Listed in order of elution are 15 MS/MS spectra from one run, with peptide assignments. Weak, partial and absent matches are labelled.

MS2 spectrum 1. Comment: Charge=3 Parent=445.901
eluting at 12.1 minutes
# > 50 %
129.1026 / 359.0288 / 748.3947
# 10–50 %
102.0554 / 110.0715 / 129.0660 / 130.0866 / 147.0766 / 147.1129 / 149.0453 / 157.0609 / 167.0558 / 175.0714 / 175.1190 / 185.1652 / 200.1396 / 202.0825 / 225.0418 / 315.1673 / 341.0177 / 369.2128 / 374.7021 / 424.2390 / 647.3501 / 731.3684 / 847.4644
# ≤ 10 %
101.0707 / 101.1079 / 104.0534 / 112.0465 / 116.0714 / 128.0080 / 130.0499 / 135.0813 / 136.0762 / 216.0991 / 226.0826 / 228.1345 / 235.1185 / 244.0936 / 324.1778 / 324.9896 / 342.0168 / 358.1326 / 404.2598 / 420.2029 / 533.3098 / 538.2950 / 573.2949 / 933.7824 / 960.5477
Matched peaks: 175.1190 is y1; 404.2598 is y3; 533.3098 is y4; 647.3501 is y5; 324.1778 is y5^2; 748.3947 is y6; 374.7021 is y6^2; 847.4644 is y7; 424.2390 is y7^2; 960.5477 is y8; 175.0714 is b2; 731.3684 is y6-17; 157.0609 is b2-18; 244.0936 is b3-18; 358.1326 is b4-18; 147.0766 is a2; 200.1396 is int(NL-28); 202.0825 is int(SN); 216.0991 is int(TN); 228.1345 is int(NL); 315.1673 is int(SNL); 101.1079 is immonium K; 102.0554 is immonium E
Assignment: SSSNLVTNETKR 99%
Source protein: Uncharacterized protein LOC103506515 (LOC103506515, A0A3Q0IRV1); Precursor neutral mass: 1334.681 Da; Stretches of unproven order: S3-N4, T10-K11

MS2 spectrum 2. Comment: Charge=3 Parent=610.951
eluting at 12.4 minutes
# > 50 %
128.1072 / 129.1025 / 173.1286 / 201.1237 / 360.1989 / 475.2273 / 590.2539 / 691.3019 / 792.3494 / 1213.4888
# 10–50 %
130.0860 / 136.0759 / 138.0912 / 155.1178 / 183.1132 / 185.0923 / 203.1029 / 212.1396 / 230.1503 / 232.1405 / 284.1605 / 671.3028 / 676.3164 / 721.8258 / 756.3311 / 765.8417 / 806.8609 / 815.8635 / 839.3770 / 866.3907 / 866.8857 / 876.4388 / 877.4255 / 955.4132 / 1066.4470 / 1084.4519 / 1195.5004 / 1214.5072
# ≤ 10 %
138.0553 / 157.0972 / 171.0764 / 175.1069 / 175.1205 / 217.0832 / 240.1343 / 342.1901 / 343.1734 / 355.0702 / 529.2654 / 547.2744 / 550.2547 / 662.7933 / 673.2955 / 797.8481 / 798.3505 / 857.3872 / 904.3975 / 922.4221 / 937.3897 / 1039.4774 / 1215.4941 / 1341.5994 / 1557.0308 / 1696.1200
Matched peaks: 175.1205 is y1; 232.1405 is y2; 360.1989 is y3; 475.2273 is y4; 590.2539 is y5; 691.3019 is y6; 792.3494 is y7; 955.4132 is y8; 1084.4519 is y9; 1213.4888 is y10; 1341.5994 is y11; 671.3028 is y11^2; 721.8258 is y12^2; 815.8635 is y14^2; 866.3907 is y15^2; 201.1237 is b2; 876.4388 is b8; 342.1901 is y3-18; 343.1734 is y3-17; 673.2955 is y6-18; 1066.4470 is y9-18; 1195.5004 is y10-18; 662.7933 is y11-17^2; 756.3311 is y13-18^2; 806.8609 is y14-18^2; 857.3872 is y15-18^2; 183.1132 is b2-18; 284.1605 is b3-18; 173.1286 is a2; 175.1069 is int(TT-28); 185.0923 is int(TT-18); 203.1029 is int(TT); 212.1396 is int(TK-18); 217.0832 is int(TD); 230.1503 is int(TK); 550.2547 is int(KEEY); 136.0759 is immonium Y; 866.8857 is y15^2 M+1
Assignment: VTTSTKEEYTTDDQGR 99%
Source protein: Titin (LOC103518851, A0A3Q0JD23); Precursor neutral mass: 1829.831 Da; Stretches of unproven order: T3-S4

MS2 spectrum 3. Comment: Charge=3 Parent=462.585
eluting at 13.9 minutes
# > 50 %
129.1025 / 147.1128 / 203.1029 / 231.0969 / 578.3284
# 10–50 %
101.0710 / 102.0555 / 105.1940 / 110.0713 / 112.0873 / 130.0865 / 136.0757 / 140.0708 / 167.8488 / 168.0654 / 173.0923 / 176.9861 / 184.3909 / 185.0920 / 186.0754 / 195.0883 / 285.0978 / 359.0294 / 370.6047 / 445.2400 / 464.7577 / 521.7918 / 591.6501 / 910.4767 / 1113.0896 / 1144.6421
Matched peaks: 147.1128 is y1; 464.7577 is y9^2; 521.7918 is y10^2; 578.3284 is y11^2; 231.0969 is b2; 129.1025 is y1-18; 130.0865 is y1-17; 203.1029 is a2; 173.0923 is int(AT); 102.0555 is immonium E; 112.0873 is immonium R-17
Assignment: TEINRPEAGATVK 90%
Source protein: Heterogeneous nuclear ribonucleoprotein A1, A2/B1 homolog (LOC103520609, A0A3Q0JJX8); Precursor neutral mass: 1384.733 Da; Stretches of unproven order: T1-E2, R5-V12

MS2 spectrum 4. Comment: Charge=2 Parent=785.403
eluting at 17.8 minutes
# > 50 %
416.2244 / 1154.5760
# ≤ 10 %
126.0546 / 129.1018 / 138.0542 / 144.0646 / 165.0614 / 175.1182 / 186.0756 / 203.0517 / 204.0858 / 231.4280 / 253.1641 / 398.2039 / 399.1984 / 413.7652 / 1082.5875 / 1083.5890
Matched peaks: 175.1182 is y1; 416.2244 is y4; 1154.5760 is b10; 399.1984 is y4-17; 253.1641 is b2-17; 398.2039 is b7-17^2
Assignment: LREEANVVQDPGSR 60%; or something unlisted 40%
Precursor neutral mass: 1568.791 Da

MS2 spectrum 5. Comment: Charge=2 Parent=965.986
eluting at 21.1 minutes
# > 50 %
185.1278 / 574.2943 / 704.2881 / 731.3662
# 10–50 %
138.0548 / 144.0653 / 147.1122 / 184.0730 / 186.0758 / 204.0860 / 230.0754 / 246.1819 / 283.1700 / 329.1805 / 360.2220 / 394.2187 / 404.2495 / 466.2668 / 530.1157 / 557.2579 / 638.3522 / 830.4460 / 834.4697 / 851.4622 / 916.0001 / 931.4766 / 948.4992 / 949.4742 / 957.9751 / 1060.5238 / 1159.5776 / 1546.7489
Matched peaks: 147.1122 is y1; 246.1819 is y2; 360.2220 is y3; 731.3662 is y8; 830.4460 is y9; 931.4766 is y10; 1060.5238 is y11; 1159.5776 is y12; 1546.7489 is y16; 185.1278 is b2; 557.2579 is b6
Assignment: LAAEGDSKVETVGGAGENVK 99%
Source protein: Uncharacterized protein LOC103505149 isoform X1 (LOC103505149, A0A3Q0IJK0); Precursor neutral mass: 1929.957 Da; Stretches of unproven order: L1-A2, A3-E4, G5-D6, S7-K8, G13-E17

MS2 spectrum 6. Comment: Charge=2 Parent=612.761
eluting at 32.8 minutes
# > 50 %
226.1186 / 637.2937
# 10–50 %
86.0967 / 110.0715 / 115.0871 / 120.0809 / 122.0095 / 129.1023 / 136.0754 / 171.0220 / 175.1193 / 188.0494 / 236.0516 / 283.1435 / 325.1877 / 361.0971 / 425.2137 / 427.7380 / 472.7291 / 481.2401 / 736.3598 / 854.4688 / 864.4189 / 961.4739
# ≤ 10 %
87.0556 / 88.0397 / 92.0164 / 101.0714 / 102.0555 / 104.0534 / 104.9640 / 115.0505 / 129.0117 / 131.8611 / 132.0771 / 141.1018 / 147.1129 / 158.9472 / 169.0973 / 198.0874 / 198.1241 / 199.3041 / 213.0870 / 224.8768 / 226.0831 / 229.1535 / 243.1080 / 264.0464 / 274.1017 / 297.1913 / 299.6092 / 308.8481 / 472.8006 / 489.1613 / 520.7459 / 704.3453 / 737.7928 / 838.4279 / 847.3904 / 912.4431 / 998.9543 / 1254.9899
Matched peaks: 175.1193 is y1; 425.2137 is y3; 637.2937 is y5; 736.3598 is y6; 864.4189 is y7; 961.4739 is y8; 481.2401 is y8^2; 264.0464 is b2; 361.0971 is b3; 489.1613 is b4; 847.3904 is y7-17; 472.7291 is y8-17^2; 87.0556 is a1; 236.0516 is a2; 198.1241 is int(PQ-28); 213.0870 is int(PD); 226.1186 is int(PQ); 325.1877 is int(PQV); 88.0397 is immonium D; 101.0714 is immonium Q; 136.0754 is immonium Y
Assignment: NC[Methylthio]PQVPDYSR 99%
Source protein: Very low-density lipoprotein receptor-like (LOC103518120, A0A3Q0JGI2); Precursor neutral mass: 1223.507 Da; Stretches of unproven order: N1-C2, P6-D7, Y8-S9

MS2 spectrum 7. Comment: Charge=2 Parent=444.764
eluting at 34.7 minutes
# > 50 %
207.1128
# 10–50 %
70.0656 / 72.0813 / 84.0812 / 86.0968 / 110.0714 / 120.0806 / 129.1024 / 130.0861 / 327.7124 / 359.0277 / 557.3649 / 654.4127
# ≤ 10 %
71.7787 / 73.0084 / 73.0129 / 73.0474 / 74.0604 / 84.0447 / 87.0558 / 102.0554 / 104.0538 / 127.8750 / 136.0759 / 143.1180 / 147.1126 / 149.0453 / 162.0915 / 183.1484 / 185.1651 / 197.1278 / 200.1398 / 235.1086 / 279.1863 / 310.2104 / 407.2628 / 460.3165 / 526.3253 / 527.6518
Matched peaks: 147.1126 is y1; 460.3165 is y4; 557.3649 is y5; 279.1863 is y5^2; 654.4127 is y6; 327.7124 is y6^2; 235.1086 is b2; 129.1024 is y1-18; 130.0861 is y1-17; 207.1128 is a2; 310.2104 is int(PLV); 407.2628 is int(PPLV); 70.0656 is immonium P; 72.0813 is immonium V; 74.0604 is immonium T; 84.0812 is immonium K-17; 86.0968 is immonium L/I; 120.0806 is immonium F
Assignment: SFPPLVTK 95%
Source protein: LOW QUALITY PROTEIN: apolipophorins-like (LOC103505251, A0A3Q0IJI9); Precursor neutral mass: 887.513 Da; Stretches of unproven order: S1-F2, L5-T7

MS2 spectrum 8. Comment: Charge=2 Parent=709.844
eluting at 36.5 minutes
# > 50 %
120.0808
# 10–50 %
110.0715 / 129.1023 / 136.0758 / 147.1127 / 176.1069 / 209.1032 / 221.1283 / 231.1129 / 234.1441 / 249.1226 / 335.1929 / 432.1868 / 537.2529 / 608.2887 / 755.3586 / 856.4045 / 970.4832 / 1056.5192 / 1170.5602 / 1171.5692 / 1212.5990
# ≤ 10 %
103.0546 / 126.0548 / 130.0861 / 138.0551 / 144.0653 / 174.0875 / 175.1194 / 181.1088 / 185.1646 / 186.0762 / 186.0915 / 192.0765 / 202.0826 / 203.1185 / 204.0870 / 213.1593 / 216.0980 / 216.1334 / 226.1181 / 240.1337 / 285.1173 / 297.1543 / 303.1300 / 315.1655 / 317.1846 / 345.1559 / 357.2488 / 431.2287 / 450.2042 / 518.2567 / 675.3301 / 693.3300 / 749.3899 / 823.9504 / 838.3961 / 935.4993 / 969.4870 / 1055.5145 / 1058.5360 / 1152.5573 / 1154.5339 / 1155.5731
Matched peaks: 147.1127 is y1; 234.1441 is y2; 335.1929 is y3; 537.2529 is y5; 608.2887 is y6; 755.3586 is y7; 856.4045 is y8; 1056.5192 is y10; 1170.5602 is y11; 249.1226 is b2; 450.2042 is b4; 129.1023 is y1-18; 130.0861 is y1-17; 216.1334 is y2-18; 317.1846 is y3-18; 838.3961 is y8-18; 1152.5573 is y11-18; 231.1129 is b2-18; 345.1559 is b3-18; 432.1868 is b4-18; 221.1283 is a2; 174.0875 is int(NS-28); 202.0826 is int(NS); 216.0980 is int(TN); 285.1173 is int(TNS-18); 297.1543 is int(NSL-18); 303.1300 is int(TNS); 315.1655 is int(NSL); 120.0808 is immonium F; 1171.5692 is y11 M+1
Assignment: FTNSLTFASDTSK 99%
Source protein: LOW QUALITY PROTEIN: apolipophorins-like (LOC103505251, A0A3Q0IJI9); Precursor neutral mass: 1417.673 Da; Stretches of unproven order: F1-T2, S9-D10

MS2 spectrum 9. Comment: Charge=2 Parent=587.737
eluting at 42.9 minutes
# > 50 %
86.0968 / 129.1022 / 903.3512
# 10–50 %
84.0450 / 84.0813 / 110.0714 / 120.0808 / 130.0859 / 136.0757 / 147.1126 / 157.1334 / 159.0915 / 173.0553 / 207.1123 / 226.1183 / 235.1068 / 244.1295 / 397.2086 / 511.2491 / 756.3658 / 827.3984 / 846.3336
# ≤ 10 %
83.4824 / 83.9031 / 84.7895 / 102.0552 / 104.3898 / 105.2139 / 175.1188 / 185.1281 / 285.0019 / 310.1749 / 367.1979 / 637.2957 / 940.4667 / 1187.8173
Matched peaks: 147.1126 is y1; 310.1749 is y2; 397.2086 is y3; 511.2491 is y4; 846.3336 is y6; 903.3512 is y7; 173.0553 is b2; 129.1022 is y1-18; 130.0859 is y1-17; 244.1295 is a3; 84.0813 is immonium K-17; 136.0757 is immonium Y; 159.0915 is immonium W
Assignment: DGVGC[Methylthio]WNSYK 99%
Precursor neutral mass: 1173.459 Da; Stretches of unproven order: D1-G2, C5-W6

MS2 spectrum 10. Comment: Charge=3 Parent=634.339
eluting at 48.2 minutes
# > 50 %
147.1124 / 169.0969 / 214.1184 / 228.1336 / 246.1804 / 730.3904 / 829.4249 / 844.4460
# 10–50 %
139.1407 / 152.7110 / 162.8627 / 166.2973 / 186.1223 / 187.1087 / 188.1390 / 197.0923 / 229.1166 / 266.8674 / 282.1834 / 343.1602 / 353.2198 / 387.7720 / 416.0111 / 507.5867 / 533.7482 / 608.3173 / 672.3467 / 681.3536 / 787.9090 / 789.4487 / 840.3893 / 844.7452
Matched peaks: 147.1124 is y1; 246.1804 is y2; 829.4249 is y7; 730.3904 is y12^2; 787.9090 is y13^2; 844.4460 is y14^2; 214.1184 is b2; 608.3173 is y10-17^2; 672.3467 is y11-17^2; 197.0923 is b2-17; 186.1223 is a2; 228.1336 is int(NL); 229.1166 is int(LD); 343.1602 is int(NLD)
Assignment: VNLDVQQFKPEEIDVK 90%
Source protein: Alpha-crystallin A chain-like (LOC103512951, A0A1S3D7B6); Precursor neutral mass: 1899.995 Da; Stretches of unproven order: V1-N2, V5-K9, P10-D14

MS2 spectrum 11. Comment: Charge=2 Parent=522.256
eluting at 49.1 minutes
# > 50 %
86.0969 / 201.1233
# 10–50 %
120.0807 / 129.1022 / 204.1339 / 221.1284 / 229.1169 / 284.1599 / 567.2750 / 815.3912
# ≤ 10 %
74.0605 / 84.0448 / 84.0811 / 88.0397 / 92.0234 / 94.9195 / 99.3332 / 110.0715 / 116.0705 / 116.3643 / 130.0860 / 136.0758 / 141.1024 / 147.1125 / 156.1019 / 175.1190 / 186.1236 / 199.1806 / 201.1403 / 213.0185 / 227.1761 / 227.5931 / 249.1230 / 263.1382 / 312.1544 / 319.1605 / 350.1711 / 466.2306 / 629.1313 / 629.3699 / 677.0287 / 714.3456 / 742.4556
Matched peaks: 147.1125 is y1; 204.1339 is y2; 319.1605 is y3; 466.2306 is y4; 567.2750 is y5; 714.3456 is y6; 815.3912 is y7; 229.1169 is b2; 129.1022 is y1-18; 130.0860 is y1-17; 186.1236 is y2-18; 312.1544 is b3-18; 88.0397 is a1; 201.1233 is a2; 221.1284 is int(TF-28); 249.1230 is int(TF); 350.1711 is int(TFT); 74.0605 is immonium T; 84.0811 is immonium K-17; 86.0969 is immonium L/I; 120.0807 is immonium F
Assignment: DITFTFDGK 99%
Source protein: LOW QUALITY PROTEIN: twitchin-like (LOC103512392, A0A3Q0IZK0); Precursor neutral mass: 1042.497 Da; Stretches of unproven order: D1-I2

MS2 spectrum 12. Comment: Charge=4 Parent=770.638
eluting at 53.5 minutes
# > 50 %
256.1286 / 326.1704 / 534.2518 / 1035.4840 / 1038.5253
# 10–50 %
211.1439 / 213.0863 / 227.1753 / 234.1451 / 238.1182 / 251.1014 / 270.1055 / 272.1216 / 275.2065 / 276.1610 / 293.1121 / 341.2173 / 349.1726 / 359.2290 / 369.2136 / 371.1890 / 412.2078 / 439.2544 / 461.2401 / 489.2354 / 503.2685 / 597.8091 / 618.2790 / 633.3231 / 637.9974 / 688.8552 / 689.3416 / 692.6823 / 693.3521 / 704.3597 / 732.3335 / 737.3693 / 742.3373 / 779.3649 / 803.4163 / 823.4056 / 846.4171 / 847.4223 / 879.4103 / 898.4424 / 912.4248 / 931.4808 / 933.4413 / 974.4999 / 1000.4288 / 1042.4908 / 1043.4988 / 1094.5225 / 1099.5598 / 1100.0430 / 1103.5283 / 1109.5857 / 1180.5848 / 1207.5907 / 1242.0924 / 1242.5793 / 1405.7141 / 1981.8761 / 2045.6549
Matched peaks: 234.1451 is y2; 349.1726 is y3; 534.2518 is y6; 633.3231 is y7; 704.3597 is y8; 688.8552 is y14^2; 846.4171 is y17^2; 1038.5253 is y21^2; 692.6823 is y21^3; 1242.0924 is y24^2; 898.4424 is y26^3; 1094.5225 is y22-17^2; 256.1286 is b3-18; 369.2136 is b4-18; 326.1704 is int(PID); 341.2173 is int(GLVA); 439.2544 is int(LPID); 489.2354 is int(PIDY); 618.2790 is int(PIDYE)
Assignment: VSSLPIDYEPSSISLDHEHGLVAVGGADSK 90%
Source protein: Actin-interacting protein 1 (LOC103511660, A0A3Q0J2I3); Precursor neutral mass: 3078.523 Da; Stretches of unproven order: V1-L4, P5-I6, D7-E9, P10-I13, S14-D16, H17-V22, G25-A27, S29-K30

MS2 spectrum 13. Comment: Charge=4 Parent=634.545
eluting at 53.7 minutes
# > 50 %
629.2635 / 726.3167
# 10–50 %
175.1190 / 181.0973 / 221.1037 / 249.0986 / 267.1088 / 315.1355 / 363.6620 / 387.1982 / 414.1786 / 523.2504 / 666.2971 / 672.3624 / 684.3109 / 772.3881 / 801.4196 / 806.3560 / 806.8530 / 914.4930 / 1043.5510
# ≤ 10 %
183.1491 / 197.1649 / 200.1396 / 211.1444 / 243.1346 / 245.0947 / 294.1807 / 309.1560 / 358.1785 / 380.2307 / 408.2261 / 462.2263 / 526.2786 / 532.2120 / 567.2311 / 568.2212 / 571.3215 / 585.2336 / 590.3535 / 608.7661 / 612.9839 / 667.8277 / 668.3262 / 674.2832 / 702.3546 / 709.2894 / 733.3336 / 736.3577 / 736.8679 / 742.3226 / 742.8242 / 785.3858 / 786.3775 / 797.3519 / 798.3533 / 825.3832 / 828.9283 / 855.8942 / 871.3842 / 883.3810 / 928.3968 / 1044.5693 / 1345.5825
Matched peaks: 175.1190 is y1; 532.2120 is y4; 629.2635 is y5; 315.1355 is y5^2; 726.3167 is y6; 363.6620 is y6^2; 825.3832 is y7; 267.1088 is b2; 414.1786 is b3; 684.3109 is b6; 667.8277 is b12^2; 742.3226 is b13^2; 806.3560 is b15^2; 855.8942 is b16^2; 709.2894 is y6-17; 249.0986 is b2-18; 567.2311 is b5-18; 666.2971 is b6-18; 797.3519 is b15-18^2; 294.1807 is int(VPP); 309.1560 is int(PPN); 408.2261 is int(PPNV); 523.2504 is int(PPNVD); 668.3262 is b12^2 M+1; 742.8242 is b13^2 M+1; 806.8530 is b15^2 M+1
Assignment: EHFGNVKPPNVDC[Methylthio]AGVVPPAHC[Methylthio]R 99%
Source protein: Mitochondrial-processing peptidase subunit beta (LOC103512280, A0A1S3D669); Precursor neutral mass: 2534.151 Da; Stretches of unproven order: E1-H2, G4-V6, K7-D12, A14-G15, A20-C22

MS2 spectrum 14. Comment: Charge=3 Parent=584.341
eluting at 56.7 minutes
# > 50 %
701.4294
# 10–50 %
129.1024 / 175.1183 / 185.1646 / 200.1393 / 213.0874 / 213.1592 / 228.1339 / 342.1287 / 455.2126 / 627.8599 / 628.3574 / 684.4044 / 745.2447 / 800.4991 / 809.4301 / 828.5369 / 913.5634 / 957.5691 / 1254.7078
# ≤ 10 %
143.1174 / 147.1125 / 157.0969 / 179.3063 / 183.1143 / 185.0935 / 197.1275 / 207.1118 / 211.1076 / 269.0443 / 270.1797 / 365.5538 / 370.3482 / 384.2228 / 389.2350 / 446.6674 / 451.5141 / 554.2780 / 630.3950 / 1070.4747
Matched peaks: 175.1183 is y1; 701.4294 is y6; 800.4991 is y7; 1254.7078 is y11; 627.8599 is y11^2; 684.4044 is y12^2; 157.0969 is b2; 270.1797 is b3; 384.2228 is b4; 200.1393 is y3-17^2; 129.1024 is a2; 185.0935 is int(PS); 185.1646 is int(VL-28); 197.1275 is int(VP); 213.0874 is int(PD); 213.1592 is int(VL); 228.1339 is int(LN); 342.1287 is int(PDE); 455.2126 is int(IPDE); 554.2780 is int(PDEIV); 628.3574 is y11^2 M+1
Assignment: GVLNIPDEIVPSTLKR 90%
Source protein: 40S ribosomal protein S10-like (LOC103519819, Q0PXY1); Precursor neutral mass: 1750.001 Da; Stretches of unproven order: G1-V2, P6-I9, P11-K15

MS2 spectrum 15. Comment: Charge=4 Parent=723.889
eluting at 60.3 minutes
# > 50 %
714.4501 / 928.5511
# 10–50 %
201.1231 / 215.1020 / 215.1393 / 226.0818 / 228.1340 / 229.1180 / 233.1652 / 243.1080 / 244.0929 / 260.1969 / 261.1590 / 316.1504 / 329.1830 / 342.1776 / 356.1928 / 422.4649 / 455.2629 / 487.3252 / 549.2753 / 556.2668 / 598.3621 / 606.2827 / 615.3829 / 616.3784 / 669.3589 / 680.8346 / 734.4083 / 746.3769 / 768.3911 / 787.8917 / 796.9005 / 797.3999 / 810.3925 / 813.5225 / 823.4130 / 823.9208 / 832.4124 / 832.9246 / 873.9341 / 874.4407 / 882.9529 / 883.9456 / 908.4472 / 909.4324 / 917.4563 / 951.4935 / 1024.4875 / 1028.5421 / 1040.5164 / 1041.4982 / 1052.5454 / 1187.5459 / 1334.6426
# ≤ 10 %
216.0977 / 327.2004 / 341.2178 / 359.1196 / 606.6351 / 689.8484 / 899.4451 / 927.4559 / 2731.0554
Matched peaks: 260.1969 is y2; 487.3252 is y4; 615.3829 is y5; 714.4501 is y6; 813.5225 is y7; 928.5511 is y8; 215.1393 is b2; 329.1830 is b3; 951.4935 is b8; 1052.5454 is b9; 746.3769 is b14^2; 796.9005 is b15^2; 832.4124 is b16^2; 882.9529 is b17^2; 1040.5164 is b20^2; 598.3621 is y5-17; 797.3999 is b7-17; 680.8346 is b12-17^2; 787.8917 is b15-18^2; 823.4130 is b16-18^2; 873.9341 is b17-18^2; 874.4407 is b17-17^2; 917.4563 is b18-18^2; 201.1231 is int(SI); 215.1020 is int(DV); 216.0977 is int(GGT); 226.0818 is int(NE-18); 228.1340 is int(IN); 229.1180 is int(DL); 243.1080 is int(QN); 244.0929 is int(NE); 316.1504 is int(SID); 341.2178 is int(NII); 342.1776 is int(VQN); 356.1928 is int(QNI); 359.1196 is int(NED); 455.2629 is int(VQNI); 823.9208 is b16-18^2 M+1
Assignment: TINEDKIHTPDLGGTATSIDVVQNIIK 99%
Source protein: Isocitrate dehydrogenase [NAD] subunit gamma, mitochondrial-like isoform X1 (LOC103516741, A0A1S4EKI7); Precursor neutral mass: 2891.527 Da; Stretches of unproven order: T1-I2, E4-H8, P10-G14, S18-I19, N24-I25, I26-K27

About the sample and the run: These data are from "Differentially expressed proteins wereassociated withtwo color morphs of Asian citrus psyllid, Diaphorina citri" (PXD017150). Sample origin: Diaphorina citri. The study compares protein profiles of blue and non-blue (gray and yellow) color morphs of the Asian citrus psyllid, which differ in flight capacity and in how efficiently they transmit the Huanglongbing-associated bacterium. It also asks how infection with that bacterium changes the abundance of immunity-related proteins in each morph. Protein digestion was performed with trypsin. These spectra were measured on Q Exactive.